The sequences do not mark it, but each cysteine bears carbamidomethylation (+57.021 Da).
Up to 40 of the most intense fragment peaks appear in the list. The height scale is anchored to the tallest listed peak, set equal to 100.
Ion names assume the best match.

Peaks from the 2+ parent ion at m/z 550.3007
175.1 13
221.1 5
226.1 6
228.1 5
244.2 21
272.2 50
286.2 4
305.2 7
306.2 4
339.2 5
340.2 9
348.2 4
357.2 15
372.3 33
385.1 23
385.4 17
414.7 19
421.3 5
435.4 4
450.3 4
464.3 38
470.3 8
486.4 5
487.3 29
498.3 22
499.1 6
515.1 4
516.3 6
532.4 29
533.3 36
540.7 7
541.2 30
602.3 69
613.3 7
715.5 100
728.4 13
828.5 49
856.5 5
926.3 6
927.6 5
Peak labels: {"226.1": "y2-H2O", "244.2": "y2 or a3", "272.2": "b3", "357.2": "a4", "372.3": "y3", "385.1": "b4", "414.7": "y7++", "464.3": "y8++", "470.3": "y4-NH3 or a5", "487.3": "y4", "498.3": "b5", "499.1": "b5 M+1", "541.2": "p-H2O++", "602.3": "y5", "613.3": "b6", "715.5": "y6", "728.4": "b7", "828.5": "y7", "856.5": "b8"}
Plausible peptides: {"GDVLIDDKPK": 0.99}
PTMs: none
Formula: C48H82N12O17
Precursor mass error: -4.8 ppm
Intensity explained: 74%
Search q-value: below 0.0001
Species: Prymnesium parvum
Measured neutral mass: 1098.587 Da

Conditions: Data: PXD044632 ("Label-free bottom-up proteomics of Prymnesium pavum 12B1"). The analysed material came from Prymnesium parvum. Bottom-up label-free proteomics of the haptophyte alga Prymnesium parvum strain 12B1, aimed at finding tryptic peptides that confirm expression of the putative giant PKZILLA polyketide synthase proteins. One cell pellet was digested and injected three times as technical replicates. Sample conditions: strain: 12B1; material: lyophilized cell pellet; extract: tryptic peptides (urea/SDS lysate). The protease here was trypsin. Recorded with CID fragmentation (instrument: Orbitrap Fusion). Low-resolution MS/MS; allow 0.5 m/z on fragment masses.